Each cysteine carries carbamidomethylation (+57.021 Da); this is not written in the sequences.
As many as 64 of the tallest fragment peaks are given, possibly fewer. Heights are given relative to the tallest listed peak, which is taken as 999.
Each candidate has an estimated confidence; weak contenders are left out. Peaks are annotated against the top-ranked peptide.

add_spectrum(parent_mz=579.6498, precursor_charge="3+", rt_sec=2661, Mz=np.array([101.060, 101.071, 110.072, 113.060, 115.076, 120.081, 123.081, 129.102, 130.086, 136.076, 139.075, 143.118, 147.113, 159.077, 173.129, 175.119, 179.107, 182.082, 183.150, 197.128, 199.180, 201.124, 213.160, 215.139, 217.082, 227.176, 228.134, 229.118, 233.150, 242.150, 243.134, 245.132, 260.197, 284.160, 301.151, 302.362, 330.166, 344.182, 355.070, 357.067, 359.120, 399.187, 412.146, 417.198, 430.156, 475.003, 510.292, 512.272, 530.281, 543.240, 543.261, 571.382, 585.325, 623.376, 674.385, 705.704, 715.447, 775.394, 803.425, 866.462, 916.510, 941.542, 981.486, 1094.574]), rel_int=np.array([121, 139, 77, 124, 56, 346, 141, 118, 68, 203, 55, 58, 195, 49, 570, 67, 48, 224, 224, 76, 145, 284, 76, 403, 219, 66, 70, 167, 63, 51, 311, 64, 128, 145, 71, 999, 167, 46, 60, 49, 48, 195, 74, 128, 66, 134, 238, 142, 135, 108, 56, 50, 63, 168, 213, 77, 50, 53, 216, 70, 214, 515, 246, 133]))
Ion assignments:
m/z 147.113: y1+ +K
m/z 260.197: y2+ +I
m/z 510.292: y4+ +SY
m/z 623.376: y5+ +I
m/z 866.462: y7+ +DQ
m/z 981.486: y8+ +D
m/z 1094.574: y9+ +I
m/z 201.124: b2+ +SI
m/z 417.198: b4+ +SE
m/z 530.281: b5+ +I
m/z 129.102: y1-H2O+
m/z 130.086: y1-NH3+
m/z 399.187: b4-H2O+
m/z 512.272: b5-H2O+
m/z 173.129: a2+
m/z 330.166: int(ISE)
m/z 359.120: int(DDQ)
m/z 101.071: imm. Q
m/z 136.076: imm. Y
Ranking:
1. SISEIIIDDQISYIK - confident
Molecular formula: C78H129N17O27
Precursor error: +1.8 ppm
Explained intensity: 34%
Bond coverage: 10 of 14
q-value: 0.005
Neutral mass: 1735.928 Da

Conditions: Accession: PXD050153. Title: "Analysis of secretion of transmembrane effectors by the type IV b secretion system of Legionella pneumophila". Source organism: Legionella pneumophila. Protease used: trypsin. Setup: Q Exactive, HCD.